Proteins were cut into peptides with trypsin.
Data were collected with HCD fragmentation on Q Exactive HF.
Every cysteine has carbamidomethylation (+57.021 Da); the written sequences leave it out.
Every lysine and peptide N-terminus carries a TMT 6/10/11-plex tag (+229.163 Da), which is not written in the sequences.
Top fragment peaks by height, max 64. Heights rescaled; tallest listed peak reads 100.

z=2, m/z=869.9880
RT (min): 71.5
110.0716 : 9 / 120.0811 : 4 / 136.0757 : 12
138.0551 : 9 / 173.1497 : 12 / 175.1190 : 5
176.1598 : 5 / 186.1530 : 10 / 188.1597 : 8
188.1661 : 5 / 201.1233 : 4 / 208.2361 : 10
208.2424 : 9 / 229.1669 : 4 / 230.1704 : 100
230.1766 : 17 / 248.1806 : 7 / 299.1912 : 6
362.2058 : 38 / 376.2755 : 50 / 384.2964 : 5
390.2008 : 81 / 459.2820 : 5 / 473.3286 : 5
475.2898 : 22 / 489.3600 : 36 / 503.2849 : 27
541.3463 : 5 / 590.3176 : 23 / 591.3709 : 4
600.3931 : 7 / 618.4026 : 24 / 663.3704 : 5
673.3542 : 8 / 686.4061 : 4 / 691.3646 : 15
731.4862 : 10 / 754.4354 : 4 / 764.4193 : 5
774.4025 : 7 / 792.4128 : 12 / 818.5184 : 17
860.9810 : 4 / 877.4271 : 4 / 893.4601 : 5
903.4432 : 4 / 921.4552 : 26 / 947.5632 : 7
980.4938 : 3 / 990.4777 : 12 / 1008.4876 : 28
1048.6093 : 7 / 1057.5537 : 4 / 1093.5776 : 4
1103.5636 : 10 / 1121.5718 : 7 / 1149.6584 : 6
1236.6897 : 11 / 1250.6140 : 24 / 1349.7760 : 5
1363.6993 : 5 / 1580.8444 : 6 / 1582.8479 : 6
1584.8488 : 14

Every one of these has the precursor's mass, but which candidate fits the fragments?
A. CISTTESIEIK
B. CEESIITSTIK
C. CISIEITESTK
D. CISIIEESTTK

The answer is A.

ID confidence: very high
Identified fragments: 201.12: int(IS), 230.17: cleaved tag, 362.21: a1, 376.28: y1, 390.20: b1, 475.29: a2, 489.36: y2, 503.28: b2, 590.32: b3, 600.39: y3-H2O, 618.40: y3, 663.37: a4, 673.35: b4-H2O, 691.36: b4, 731.49: y4, 764.42: a5, 774.40: b5-H2O, 792.41: b5, 818.52: y5, 860.98: p-H2O++, 893.46: a6, 903.44: b6-H2O, 921.46: b6, 947.56: y6, 980.49: a7, 990.48: b7-H2O, 1008.49: b7, 1048.61: y7, 1093.58: a8, 1103.56: b8-H2O, 1121.57: b8, 1149.66: y8, 1236.69: y9, 1250.61: b9, 1349.78: y10, 1363.70: b10